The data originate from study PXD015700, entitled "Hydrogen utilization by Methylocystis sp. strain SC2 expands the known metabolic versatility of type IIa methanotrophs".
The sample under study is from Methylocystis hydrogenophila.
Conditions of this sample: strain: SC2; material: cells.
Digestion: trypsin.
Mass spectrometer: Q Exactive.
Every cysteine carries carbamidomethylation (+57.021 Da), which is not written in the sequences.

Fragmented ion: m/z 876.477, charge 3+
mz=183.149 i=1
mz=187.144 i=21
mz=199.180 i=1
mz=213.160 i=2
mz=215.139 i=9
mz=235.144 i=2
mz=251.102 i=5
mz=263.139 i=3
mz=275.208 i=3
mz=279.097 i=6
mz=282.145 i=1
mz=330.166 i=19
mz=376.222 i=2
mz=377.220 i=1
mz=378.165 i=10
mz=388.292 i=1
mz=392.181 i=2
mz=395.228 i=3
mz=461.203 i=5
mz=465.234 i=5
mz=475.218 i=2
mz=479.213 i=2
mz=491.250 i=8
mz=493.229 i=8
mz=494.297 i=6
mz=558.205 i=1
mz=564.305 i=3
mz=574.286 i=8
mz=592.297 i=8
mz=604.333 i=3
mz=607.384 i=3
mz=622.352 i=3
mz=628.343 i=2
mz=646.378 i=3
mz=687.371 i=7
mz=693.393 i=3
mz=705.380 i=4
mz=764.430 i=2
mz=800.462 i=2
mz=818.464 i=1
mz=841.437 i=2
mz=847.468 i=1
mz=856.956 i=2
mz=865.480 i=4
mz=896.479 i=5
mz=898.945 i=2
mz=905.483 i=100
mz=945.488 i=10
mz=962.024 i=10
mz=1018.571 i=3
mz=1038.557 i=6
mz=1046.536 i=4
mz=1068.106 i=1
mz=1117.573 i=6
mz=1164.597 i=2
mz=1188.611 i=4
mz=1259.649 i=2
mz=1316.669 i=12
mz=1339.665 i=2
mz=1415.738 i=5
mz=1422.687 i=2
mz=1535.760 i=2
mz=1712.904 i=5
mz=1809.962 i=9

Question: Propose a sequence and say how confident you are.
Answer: TIDYVILPPSLVGAAATPSDEELKK (confidence 0.99)

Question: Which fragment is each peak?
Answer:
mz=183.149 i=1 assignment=?
mz=187.144 i=21 assignment=a2
mz=199.180 i=1 assignment=?
mz=213.160 i=2 assignment=VI internal
mz=215.139 i=9 assignment=b2
mz=235.144 i=2 assignment=YV-CO internal
mz=251.102 i=5 assignment=DY-CO internal
mz=263.139 i=3 assignment=YV internal
mz=275.208 i=3 assignment=y2
mz=279.097 i=6 assignment=DY internal
mz=282.145 i=1 assignment=PPS internal
mz=330.166 i=19 assignment=b3
mz=376.222 i=2 assignment=YVI internal
mz=377.220 i=1 assignment=?
mz=378.165 i=10 assignment=DYV internal
mz=388.292 i=1 assignment=y3
mz=392.181 i=2 assignment=IDY internal
mz=395.228 i=3 assignment=LPPS internal
mz=461.203 i=5 assignment=?
mz=465.234 i=5 assignment=a4
mz=475.218 i=2 assignment=b4-H2O
mz=479.213 i=2 assignment=?
mz=491.250 i=8 assignment=IDYV internal
mz=493.229 i=8 assignment=b4
mz=494.297 i=6 assignment=PPSLV internal
mz=558.205 i=1 assignment=PSDEE internal
mz=564.305 i=3 assignment=a5
mz=574.286 i=8 assignment=b5-H2O
mz=592.297 i=8 assignment=b5
mz=604.333 i=3 assignment=?
mz=607.384 i=3 assignment=?
mz=622.352 i=3 assignment=?
mz=628.343 i=2 assignment=?
mz=646.378 i=3 assignment=y5
mz=687.371 i=7 assignment=b6-H2O
mz=693.393 i=3 assignment=?
mz=705.380 i=4 assignment=b6
mz=764.430 i=2 assignment=?
mz=800.462 i=2 assignment=b7-H2O
mz=818.464 i=1 assignment=b7
mz=841.437 i=2 assignment=?
mz=847.468 i=1 assignment=?
mz=856.956 i=2 assignment=y17^2
mz=865.480 i=4 assignment=?
mz=896.479 i=5 assignment=y18-H2O^2
mz=898.945 i=2 assignment=?
mz=905.483 i=100 assignment=y18^2
mz=945.488 i=10 assignment=y8
mz=962.024 i=10 assignment=y19^2
mz=1018.571 i=3 assignment=y20^2
mz=1038.557 i=6 assignment=?
mz=1046.536 i=4 assignment=y9
mz=1068.106 i=1 assignment=y21^2
mz=1117.573 i=6 assignment=y10
mz=1164.597 i=2 assignment=?
mz=1188.611 i=4 assignment=y11
mz=1259.649 i=2 assignment=y12
mz=1316.669 i=12 assignment=y13
mz=1339.665 i=2 assignment=?
mz=1415.738 i=5 assignment=y14
mz=1422.687 i=2 assignment=?
mz=1535.760 i=2 assignment=?
mz=1712.904 i=5 assignment=y17
mz=1809.962 i=9 assignment=y18

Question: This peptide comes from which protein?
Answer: Parvulin-like PPIase (F7D13_15210, A0ABX6EKK5, Methylocystis rosea), residues 194 to 218 (shared; other genes: 1).